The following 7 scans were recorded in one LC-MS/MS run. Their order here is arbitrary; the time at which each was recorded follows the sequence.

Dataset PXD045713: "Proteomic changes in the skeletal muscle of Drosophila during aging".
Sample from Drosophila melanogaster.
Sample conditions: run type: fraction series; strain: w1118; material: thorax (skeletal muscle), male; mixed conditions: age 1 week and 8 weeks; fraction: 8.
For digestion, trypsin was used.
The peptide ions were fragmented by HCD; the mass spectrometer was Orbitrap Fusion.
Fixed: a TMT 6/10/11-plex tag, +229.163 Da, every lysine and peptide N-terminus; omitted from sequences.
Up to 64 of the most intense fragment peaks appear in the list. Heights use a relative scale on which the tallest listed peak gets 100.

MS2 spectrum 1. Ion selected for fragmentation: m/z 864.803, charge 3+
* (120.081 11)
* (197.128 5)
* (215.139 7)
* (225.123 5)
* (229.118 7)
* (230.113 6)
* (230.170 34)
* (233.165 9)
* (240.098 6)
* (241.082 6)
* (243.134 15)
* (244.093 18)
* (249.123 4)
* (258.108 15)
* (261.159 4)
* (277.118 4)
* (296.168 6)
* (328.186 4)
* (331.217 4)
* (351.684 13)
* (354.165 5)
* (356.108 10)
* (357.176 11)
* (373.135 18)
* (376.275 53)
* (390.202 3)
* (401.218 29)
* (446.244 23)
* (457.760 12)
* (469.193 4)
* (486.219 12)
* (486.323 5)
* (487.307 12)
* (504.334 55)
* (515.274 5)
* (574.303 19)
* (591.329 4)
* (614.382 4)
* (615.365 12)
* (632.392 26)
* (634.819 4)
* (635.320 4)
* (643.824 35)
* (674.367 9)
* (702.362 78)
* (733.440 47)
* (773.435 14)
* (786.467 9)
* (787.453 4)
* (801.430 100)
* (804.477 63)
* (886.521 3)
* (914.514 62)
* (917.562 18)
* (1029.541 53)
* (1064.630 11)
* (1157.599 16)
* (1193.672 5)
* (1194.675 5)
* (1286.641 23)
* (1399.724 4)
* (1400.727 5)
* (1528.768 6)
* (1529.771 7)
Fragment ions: {"376.275": "y1 +K", "504.334": "y2 +Q", "632.392": "y3 +Q", "733.440": "y4 +T", "804.477": "y5 +A", "917.562": "y6 +I", "1064.630": "y7 +F", "1193.672": "y8 +E", "331.217": "b1 +T", "446.244": "b2 +D", "574.303": "b3 +Q", "702.362": "b4 +Q", "801.430": "b5 +V", "914.514": "b6 +L", "1029.541": "b7 +D", "1157.599": "b8 +Q", "1286.641": "b9 +E", "1399.724": "b10 +L", "1528.768": "b11 +E", "486.323": "y2-H2O", "487.307": "y2-NH3", "614.382": "y3-H2O", "615.365": "y3-NH3", "786.467": "y5-H2O", "787.453": "y5-NH3", "674.367": "a4", "773.435": "a5", "886.521": "a6", "215.139": "internal-EL-CO", "225.123": "internal-EL-H2O", "229.118": "internal-LD", "230.113": "internal-TQ", "233.165": "internal-FI-CO", "240.098": "internal-QE-H2O", "243.134": "internal-EL", "244.093": "internal-DQ", "249.123": "internal-EF-CO", "258.108": "internal-QE", "261.159": "internal-FI", "277.118": "internal-EF", "328.186": "internal-VLD", "357.176": "internal-LDQ", "373.135": "internal-DQE", "390.202": "internal-LEF", "486.219": "internal-LDQE", "120.081": "immonium F", "230.170": "intact tag", "1194.675": "y8 M+1", "1400.727": "b10 M+1", "1529.771": "b11 M+1"}
Interpretation: TDQQVLDQELEFIATQQK (prob. 99%)
Eluted at 114.3 min

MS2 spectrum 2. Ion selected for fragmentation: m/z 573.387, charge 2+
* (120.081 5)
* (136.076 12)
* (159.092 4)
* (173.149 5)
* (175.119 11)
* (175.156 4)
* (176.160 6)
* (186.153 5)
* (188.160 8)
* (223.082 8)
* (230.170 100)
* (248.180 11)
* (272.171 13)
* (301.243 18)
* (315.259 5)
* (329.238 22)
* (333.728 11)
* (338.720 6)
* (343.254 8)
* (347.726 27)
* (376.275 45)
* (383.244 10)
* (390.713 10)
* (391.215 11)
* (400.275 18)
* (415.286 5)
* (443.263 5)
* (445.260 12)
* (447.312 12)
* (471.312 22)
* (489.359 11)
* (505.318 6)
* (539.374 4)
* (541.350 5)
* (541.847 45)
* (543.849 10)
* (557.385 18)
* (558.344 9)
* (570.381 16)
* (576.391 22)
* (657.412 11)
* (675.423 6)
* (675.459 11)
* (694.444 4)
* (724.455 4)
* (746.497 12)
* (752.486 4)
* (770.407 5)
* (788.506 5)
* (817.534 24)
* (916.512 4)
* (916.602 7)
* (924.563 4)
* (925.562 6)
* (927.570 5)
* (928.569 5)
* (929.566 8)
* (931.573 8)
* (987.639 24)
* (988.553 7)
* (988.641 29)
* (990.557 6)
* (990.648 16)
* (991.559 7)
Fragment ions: {"376.275": "y1 +K", "489.359": "y2 +L", "576.391": "y3 +S", "675.459": "y4 +V", "746.497": "y5 +A", "817.534": "y6 +A", "329.238": "b1 +V", "400.275": "b2 +A", "471.312": "b3 +A", "570.381": "b4 +V", "657.412": "b5 +S", "752.486": "b6-H2O", "301.243": "a1", "230.170": "intact tag"}
Interpretation: VAAVSLK (prob. 99%)
Eluted at 58.4 min

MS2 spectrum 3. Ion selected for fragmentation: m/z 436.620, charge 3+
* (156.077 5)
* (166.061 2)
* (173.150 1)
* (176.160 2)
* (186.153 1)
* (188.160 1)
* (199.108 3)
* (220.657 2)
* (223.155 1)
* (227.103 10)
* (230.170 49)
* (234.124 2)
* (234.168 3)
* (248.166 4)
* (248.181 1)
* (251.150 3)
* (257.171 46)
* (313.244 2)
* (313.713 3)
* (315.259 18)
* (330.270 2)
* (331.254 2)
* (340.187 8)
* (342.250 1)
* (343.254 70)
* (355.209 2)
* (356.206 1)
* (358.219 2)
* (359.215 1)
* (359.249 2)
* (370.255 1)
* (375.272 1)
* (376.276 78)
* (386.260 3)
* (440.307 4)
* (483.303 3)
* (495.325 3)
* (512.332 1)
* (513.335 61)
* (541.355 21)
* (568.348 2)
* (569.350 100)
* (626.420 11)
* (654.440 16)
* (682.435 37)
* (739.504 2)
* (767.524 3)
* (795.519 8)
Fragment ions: {"376.276": "y1 +K", "513.335": "y2 +H", "257.171": "y2++", "626.420": "y3 +L", "313.713": "y3++", "739.504": "y4 +L", "370.255": "y4++", "483.303": "y6++ +PE", "343.254": "b1 +L", "440.307": "b2 +P", "569.350": "b3 +E", "682.435": "b4 +L", "795.519": "b5 +L", "359.249": "y1-NH3", "495.325": "y2-H2O", "315.259": "a1", "541.355": "a3", "654.440": "a4", "767.524": "a5", "199.108": "internal-PE-CO", "223.155": "internal-LH-CO", "227.103": "internal-PE", "251.150": "internal-LH", "340.187": "internal-PEL", "230.170": "intact tag"}
Interpretation: LPELLHK (prob. 99%)
Eluted at 75.5 min

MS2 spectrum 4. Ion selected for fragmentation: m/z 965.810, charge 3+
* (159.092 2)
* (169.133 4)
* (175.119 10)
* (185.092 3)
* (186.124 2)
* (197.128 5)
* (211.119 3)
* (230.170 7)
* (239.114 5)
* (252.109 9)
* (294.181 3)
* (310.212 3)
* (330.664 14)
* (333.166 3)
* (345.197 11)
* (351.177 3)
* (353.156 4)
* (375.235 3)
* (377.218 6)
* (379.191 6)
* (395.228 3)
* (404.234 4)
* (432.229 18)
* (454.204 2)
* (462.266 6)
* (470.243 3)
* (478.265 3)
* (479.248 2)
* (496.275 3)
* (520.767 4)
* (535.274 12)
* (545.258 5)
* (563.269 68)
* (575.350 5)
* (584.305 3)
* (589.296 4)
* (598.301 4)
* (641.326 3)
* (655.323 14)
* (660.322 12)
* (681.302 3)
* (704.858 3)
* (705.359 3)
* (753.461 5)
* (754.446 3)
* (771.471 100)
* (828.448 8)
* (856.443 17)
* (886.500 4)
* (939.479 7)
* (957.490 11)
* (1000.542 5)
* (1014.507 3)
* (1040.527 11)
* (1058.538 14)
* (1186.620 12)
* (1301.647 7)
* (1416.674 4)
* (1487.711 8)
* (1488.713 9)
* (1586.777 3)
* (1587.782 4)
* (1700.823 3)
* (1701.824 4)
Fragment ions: {"175.119": "y1 +R", "375.235": "y3 +SI", "462.266": "y4 +S", "575.350": "y5 +L", "771.471": "y7 +PV", "886.500": "y8 +D", "1000.542": "y9 +N", "1186.620": "y10 +W", "1301.647": "y11 +D", "1416.674": "y12 +D", "1487.711": "y13 +A", "1586.777": "y14 +V", "1700.823": "y15 +N", "345.197": "b1 +D", "432.229": "b2 +S", "563.269": "b3 +M", "660.322": "b4 +P", "856.443": "b6 +PV", "957.490": "b7 +T", "1058.538": "b8 +T", "598.301": "b9++ +H", "655.323": "b10++ +N", "704.858": "b11++ +V", "753.461": "y7-H2O", "754.446": "y7-NH3", "545.258": "b3-H2O", "939.479": "b7-H2O", "1040.527": "b8-H2O", "589.296": "b9-H2O++", "404.234": "a2", "535.274": "a3", "828.448": "a6", "169.133": "internal-PV-CO", "197.128": "internal-PV", "211.119": "internal-TH-CO", "239.114": "internal-TH", "252.109": "internal-HN", "294.181": "internal-PPV", "310.212": "internal-PVL", "351.177": "internal-HNV", "353.156": "internal-THN", "395.228": "internal-PPVT", "454.204": "internal-TTHN", "496.275": "internal-PPVTT", "159.092": "immonium W", "230.170": "intact tag", "705.359": "b11++ M+1", "1488.713": "y13 M+1", "1587.782": "y14 M+1", "1701.824": "y15 M+1"}
Interpretation: DSMPPVTTHNVADDWNDPVLSSIR (prob. 99%)
Eluted at 90.5 min

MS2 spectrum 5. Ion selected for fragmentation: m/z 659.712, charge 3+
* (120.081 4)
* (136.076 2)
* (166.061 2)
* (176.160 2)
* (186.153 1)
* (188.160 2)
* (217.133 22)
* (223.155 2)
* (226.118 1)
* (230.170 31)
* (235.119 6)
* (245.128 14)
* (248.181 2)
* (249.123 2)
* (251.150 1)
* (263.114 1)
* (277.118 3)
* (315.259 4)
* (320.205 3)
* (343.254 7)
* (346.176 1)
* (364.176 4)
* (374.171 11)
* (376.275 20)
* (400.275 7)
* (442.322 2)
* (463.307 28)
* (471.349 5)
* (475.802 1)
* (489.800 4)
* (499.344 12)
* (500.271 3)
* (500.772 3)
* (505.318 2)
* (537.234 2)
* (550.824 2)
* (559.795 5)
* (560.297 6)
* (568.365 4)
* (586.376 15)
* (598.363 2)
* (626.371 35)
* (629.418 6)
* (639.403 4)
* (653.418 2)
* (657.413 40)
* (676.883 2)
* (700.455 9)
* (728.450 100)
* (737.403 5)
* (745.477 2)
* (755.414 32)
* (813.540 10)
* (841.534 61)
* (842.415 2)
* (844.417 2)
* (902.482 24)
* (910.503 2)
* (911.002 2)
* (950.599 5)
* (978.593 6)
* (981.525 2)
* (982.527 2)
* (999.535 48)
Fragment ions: {"376.275": "y1 +K", "463.307": "y2 +S", "626.371": "y3 +Y", "755.414": "y4 +E", "902.482": "y5 +F", "999.535": "y6 +P", "500.271": "y6++", "343.254": "b1 +L", "400.275": "b2 +G", "499.344": "b3 +V", "586.376": "b4 +S", "657.413": "b5 +A", "728.450": "b6 +A", "841.534": "b7 +L", "978.593": "b8 +H", "489.800": "b8++", "223.155": "y2-H2O++", "737.403": "y4-H2O", "981.525": "y6-H2O", "559.795": "y7-H2O++", "568.365": "b4-H2O", "639.403": "b5-H2O", "315.259": "a1", "471.349": "a3", "629.418": "a5", "700.455": "a6", "813.540": "a7", "950.599": "a8", "217.133": "internal-PF-CO", "235.119": "internal-HP", "245.128": "internal-PF", "249.123": "internal-FE-CO", "251.150": "internal-LH", "277.118": "internal-FE", "374.171": "internal-PFE", "537.234": "internal-PFEY", "120.081": "immonium F", "136.076": "immonium Y", "230.170": "intact tag", "500.772": "y6++ M+1", "560.297": "y7-H2O++ M+1", "982.527": "y6-H2O M+1"}
Interpretation: LGVSAALHPFEYSK (prob. 99%)
Eluted at 87.5 min

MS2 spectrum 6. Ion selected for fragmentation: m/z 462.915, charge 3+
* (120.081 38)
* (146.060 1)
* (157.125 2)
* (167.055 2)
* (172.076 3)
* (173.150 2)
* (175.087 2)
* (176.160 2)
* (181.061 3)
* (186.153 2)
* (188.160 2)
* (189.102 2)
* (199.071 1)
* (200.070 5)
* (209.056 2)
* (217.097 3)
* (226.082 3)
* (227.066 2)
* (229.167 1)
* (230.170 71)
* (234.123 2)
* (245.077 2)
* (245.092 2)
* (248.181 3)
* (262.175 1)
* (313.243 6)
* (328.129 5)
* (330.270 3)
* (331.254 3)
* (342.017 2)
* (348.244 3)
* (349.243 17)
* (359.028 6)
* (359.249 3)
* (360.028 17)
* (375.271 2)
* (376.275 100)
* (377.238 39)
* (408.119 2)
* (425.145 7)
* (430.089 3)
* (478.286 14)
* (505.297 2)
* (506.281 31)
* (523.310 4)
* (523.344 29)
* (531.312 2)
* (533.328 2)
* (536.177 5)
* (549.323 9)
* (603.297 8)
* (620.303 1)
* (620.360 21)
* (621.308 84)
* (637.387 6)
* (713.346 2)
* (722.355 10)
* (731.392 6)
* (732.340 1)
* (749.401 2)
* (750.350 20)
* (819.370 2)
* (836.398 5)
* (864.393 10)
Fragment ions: {"376.275": "y1 +K", "523.344": "y2 +F", "262.175": "y2++", "637.387": "y3 +N", "377.238": "b1 +F", "506.281": "b2 +E", "621.308": "b3 +D", "750.350": "b4 +E", "864.393": "b5 +N", "359.249": "y1-NH3", "620.360": "y3-NH3", "749.401": "y4-NH3", "603.297": "b3-H2O", "732.340": "b4-H2O", "349.243": "a1", "478.286": "a2", "722.355": "a4", "836.398": "a5", "227.066": "internal-ED-H2O", "245.077": "internal-ED", "120.081": "immonium F", "230.170": "intact tag"}
Interpretation: FEDENFK (prob. 95%)
Eluted at 54.1 min

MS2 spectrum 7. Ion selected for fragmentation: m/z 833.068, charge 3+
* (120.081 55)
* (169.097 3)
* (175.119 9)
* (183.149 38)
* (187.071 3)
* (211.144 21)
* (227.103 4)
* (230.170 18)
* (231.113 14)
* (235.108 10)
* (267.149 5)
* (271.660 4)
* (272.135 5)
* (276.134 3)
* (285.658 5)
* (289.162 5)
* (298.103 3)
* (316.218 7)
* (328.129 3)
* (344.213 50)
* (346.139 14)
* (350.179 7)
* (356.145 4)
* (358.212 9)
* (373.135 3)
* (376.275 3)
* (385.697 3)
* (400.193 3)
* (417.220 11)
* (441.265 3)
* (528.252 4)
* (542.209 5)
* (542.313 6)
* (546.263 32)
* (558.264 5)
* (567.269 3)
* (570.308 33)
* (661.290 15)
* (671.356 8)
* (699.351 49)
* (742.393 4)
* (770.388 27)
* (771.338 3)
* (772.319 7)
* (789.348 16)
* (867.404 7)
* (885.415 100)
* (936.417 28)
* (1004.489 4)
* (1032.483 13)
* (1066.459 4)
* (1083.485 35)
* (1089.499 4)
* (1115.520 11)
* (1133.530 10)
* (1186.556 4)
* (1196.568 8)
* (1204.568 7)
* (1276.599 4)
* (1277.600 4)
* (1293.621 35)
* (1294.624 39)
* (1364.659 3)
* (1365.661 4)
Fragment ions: {"175.119": "y1 +R", "289.162": "y2 +N", "417.220": "y3 +Q", "546.263": "y4 +E", "661.290": "y5 +D", "789.348": "y6 +Q", "936.417": "y7 +F", "1083.485": "y8 +F", "1196.568": "y9 +I", "1293.621": "y10 +P", "1364.659": "y11 +A", "344.213": "b1 +N", "441.265": "b2 +P", "570.308": "b3 +E", "699.351": "b4 +E", "770.388": "b5 +A", "885.415": "b6 +D", "1032.483": "b7 +F", "1133.530": "b8 +T", "1204.568": "b9 +A", "272.135": "y2-NH3", "400.193": "y3-NH3", "528.252": "y4-H2O", "771.338": "y6-H2O", "772.319": "y6-NH3", "1066.459": "y8-NH3", "1276.599": "y10-NH3", "867.404": "b6-H2O", "1115.520": "b8-H2O", "1186.556": "b9-H2O", "316.218": "a1", "542.313": "a3", "671.356": "a4", "742.393": "a5", "1004.489": "a7", "169.097": "internal-AP", "183.149": "internal-PI-CO", "187.071": "internal-AD", "211.144": "internal-PI", "227.103": "internal-PE", "276.134": "internal-FQ", "356.145": "internal-PEE", "358.212": "internal-PIF", "373.135": "internal-QDE", "542.209": "internal-PEEAD", "120.081": "immonium F", "230.170": "intact tag", "1277.600": "y10-NH3 M+1", "1294.624": "y10 M+1", "1365.661": "y11 M+1"}
Interpretation: NPEEADFTAPIFFQDEQNR (prob. 99%)
Eluted at 99.5 min